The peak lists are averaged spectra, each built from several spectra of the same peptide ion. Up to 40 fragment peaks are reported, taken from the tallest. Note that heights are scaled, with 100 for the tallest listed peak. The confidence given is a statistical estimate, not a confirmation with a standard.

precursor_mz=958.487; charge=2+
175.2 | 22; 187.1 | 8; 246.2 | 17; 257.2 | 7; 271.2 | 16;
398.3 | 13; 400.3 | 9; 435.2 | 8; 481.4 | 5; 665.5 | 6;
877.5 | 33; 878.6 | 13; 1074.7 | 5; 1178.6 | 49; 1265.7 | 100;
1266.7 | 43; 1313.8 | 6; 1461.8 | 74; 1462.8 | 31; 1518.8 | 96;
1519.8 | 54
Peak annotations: y1 +R 175.2, y2 +A 246.2, y8 877.5, y10 +WD 1178.6, y11 +S 1265.7, y13 +PV 1461.8, y14 +G 1518.8, b5 398.3, a4 271.2, y8 iso1 878.6, y11 iso1 1266.7, y13 iso1 1462.8, y14 iso1 1519.8
Top candidate: AAVGVGPVSWDENVAAFAR
Reliability: 0.90
Alternatives: none
Mods: none | Explained intensity: 91%

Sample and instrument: Sample origin: Zea mays. The technique used to fragment the peptides was HCD. Fragments were measured at unit resolution, so match them within 0.5 m/z.